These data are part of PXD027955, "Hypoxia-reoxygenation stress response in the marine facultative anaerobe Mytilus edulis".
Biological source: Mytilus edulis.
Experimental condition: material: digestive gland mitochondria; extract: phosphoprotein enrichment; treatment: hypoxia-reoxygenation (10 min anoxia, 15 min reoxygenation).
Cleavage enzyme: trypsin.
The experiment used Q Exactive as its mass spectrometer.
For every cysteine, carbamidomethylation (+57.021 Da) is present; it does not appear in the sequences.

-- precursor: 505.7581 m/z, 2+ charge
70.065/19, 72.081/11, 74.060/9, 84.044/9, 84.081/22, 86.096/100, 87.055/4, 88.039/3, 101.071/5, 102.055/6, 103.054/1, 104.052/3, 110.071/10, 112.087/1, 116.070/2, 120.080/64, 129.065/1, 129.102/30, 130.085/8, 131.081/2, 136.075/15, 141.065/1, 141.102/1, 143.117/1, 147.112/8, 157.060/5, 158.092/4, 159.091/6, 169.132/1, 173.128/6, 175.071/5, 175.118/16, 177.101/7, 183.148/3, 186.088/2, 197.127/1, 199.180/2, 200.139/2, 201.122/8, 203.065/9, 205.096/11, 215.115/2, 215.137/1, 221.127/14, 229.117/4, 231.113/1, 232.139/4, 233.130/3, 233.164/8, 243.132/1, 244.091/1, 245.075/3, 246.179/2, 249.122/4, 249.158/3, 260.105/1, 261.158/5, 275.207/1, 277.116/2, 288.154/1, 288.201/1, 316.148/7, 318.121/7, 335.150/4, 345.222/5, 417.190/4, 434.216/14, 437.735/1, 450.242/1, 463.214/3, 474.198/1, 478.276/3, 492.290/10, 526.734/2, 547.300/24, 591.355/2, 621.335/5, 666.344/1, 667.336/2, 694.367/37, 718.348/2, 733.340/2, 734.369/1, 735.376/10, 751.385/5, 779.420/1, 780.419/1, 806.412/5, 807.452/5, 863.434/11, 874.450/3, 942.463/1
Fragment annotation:
ion	m/z
y1	175.118
y2	232.139
y3	345.222
y4	492.290
y5	621.335
y6	735.376
y7	806.412
y8	863.434
b2	205.096
y1-NH3	158.092
y2-NH3	215.115
y6-NH3	718.348
a2	177.101
immonium E-H2O	84.044
immonium L/I	86.096
immonium N	87.055
immonium E	102.055
immonium R-NH3	112.087
immonium F	120.080
First choice: FGANEFLGR (very high)
Mods: none; Elemental formula: C46H67N13O13; Matched intensity: 41%; Bonds covered: 8 of 8; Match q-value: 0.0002; Species: Mytilus edulis; Order taken from the database: none